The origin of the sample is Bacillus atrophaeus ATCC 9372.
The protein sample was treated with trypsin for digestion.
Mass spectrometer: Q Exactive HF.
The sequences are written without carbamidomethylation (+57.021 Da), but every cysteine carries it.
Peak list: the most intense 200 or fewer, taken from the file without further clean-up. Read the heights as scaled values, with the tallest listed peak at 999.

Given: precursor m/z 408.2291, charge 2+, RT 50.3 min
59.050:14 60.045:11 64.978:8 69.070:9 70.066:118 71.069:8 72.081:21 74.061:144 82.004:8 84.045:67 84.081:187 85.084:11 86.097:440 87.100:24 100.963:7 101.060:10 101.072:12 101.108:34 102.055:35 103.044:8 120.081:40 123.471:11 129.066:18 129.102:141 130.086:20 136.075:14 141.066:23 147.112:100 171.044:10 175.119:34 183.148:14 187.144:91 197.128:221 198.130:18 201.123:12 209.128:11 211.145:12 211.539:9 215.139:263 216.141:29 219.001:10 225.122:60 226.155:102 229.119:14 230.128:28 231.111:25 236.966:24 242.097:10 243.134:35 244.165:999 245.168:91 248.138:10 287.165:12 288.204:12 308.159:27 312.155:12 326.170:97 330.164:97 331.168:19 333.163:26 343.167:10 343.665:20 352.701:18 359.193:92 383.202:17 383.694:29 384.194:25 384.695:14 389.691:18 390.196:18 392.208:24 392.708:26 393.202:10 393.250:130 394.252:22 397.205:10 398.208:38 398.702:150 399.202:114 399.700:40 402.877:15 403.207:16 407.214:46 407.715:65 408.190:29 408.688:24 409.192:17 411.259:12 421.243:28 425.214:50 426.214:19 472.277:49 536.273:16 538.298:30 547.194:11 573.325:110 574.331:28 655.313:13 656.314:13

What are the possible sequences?
ELTLDPK
Estimated probability: 0.99

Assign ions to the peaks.
147.112 is y1 +K, 244.165 is y2 +P, 359.193 is y3 +D, 472.277 is y4 +L, 573.325 is y5 +T, 287.165 is y5++, 243.134 is b2 +EL, 129.102 is y1-H2O, 130.086 is y1-NH3, 226.155 is y2-H2O, 225.122 is b2-H2O, 326.170 is b3-H2O, 102.055 is a1, 215.139 is a2, 201.123 is LD-CO internal, 229.119 is LD internal, 312.155 is TLD-H2O internal, 330.164 is TLD internal, 70.066 is imm P, 74.061 is imm T, 84.045 is imm E-H2O, 84.081 is imm K-NH3, 86.097 is imm L/I, 101.108 is imm K, 71.069 is imm P iso1, 85.084 is imm K-NH3 iso1, 87.100 is imm L/I iso1, 216.141 is a2 iso1, 245.168 is y2 iso1, 331.168 is TLD internal iso1, 574.331 is y5 iso1

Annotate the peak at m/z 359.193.
The peak at m/z 359.193 is the ion y3, which here means the last 3 residues (DPK), charge 1+.

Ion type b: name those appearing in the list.
b2.